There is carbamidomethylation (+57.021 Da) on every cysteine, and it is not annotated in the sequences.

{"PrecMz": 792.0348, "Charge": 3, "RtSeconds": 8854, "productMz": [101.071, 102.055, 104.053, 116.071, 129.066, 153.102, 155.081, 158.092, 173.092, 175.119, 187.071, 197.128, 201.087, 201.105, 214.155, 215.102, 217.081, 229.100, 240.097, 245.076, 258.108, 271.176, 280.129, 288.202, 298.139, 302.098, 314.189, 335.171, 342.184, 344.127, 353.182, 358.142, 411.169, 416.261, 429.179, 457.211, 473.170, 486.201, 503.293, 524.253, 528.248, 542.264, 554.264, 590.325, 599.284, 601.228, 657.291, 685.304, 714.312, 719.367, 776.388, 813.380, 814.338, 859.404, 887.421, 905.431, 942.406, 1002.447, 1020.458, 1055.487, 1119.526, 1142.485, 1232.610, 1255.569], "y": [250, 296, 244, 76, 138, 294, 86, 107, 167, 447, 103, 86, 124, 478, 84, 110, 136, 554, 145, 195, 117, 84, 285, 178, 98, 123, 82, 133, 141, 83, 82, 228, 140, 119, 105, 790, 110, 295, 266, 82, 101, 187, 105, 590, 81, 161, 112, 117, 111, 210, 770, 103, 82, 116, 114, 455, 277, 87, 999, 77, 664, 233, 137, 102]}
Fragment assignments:
175.119	y1 +R
288.202	y2 +I
416.261	y3 +Q
503.293	y4 +S
590.325	y5 +S
719.367	y6 +E
776.388	y7 +G
905.431	y8 +E
1020.458	y9 +D
1119.526	y10 +V
1232.610	y11 +I
859.404	y15++
201.087	b2 +EA
298.139	b3 +P
429.179	b4 +M
542.264	b5 +I
657.291	b6 +D
1142.485	b10
1255.569	b11 +I
158.092	y1-NH3
271.176	y2-NH3
887.421	y8-H2O
1002.447	y9-H2O
280.129	b3-H2O
411.169	b4-H2O
524.253	b5-H2O
102.055	a1
173.092	a2
187.071	int. EG
201.105	int. PM-CO
215.102	int. VD
217.081	int. ES
229.100	int. PM
240.097	int. EQ-H2O
245.076	int. DE
258.108	int. EQ
302.098	int. DEG
342.184	int. PMI
344.127	int. DPM
358.142	int. PME
457.211	int. PMID
473.170	int. DPME
486.201	int. PMEQ
554.264	int. PMIDP
599.284	int. PMEQI
685.304	int. PMIDPM
101.071	Imm-Q
104.053	Imm-M
Best match: EAPMIDPMEQIVDEGESSQIR
Confidence: 99%
Modified residues: none; Elemental formula: C98H160N26O38S2; Bond coverage: 16 of 20; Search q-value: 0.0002; Precursor neutral mass: 2373.083 Da; Order not shown by the fragments: E1-A2, P7-Q10

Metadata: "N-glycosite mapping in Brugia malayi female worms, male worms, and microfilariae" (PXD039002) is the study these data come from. The origin of the sample is Brugia malayi. Sample conditions: material: whole worms; time: adult male; treatment: PNGase F deglycosylation in 18O water; extract: total tryptic peptides (no enrichment). Proteins were subjected to digestion with trypsin. Note that the instrument was Q Exactive.